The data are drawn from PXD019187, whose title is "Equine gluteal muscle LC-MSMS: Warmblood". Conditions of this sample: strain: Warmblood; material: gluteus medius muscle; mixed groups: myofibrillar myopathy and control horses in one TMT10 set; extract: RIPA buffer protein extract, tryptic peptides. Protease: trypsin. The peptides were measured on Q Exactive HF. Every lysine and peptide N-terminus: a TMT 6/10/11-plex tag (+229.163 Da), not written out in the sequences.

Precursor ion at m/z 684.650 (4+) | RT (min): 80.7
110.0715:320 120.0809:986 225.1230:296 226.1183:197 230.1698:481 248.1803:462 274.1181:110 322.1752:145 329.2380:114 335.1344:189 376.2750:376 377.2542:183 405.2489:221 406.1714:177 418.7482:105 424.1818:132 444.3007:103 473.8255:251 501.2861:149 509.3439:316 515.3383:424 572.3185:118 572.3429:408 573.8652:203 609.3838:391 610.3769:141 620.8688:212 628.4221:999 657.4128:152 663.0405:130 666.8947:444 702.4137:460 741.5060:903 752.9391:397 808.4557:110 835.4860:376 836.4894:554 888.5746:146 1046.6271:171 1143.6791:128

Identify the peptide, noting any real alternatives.
- TLALLFSGAQTADAEAGGVKK (confident)

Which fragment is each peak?
628.42 → b4
120.08 → Imm-F
741.51 → b5
230.17 → whole tag
702.41 → y10^2
666.89 → y9^2
515.34 → b3
752.94 → y11^2
609.38 → y8^2
376.28 → y1
509.34 → y6^2
473.83 → y5^2
573.87 → y7^2
888.57 → b6
808.46 → y12-NH3^2
444.30 → b2

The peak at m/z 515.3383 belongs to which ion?
The ion at m/z 515.3383 is b3, corresponding to the first 3 residues (TLA), charge 1+.

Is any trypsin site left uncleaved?
Total missed: 1 (after K20).

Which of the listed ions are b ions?
b2, b3, b4, b5 and b6.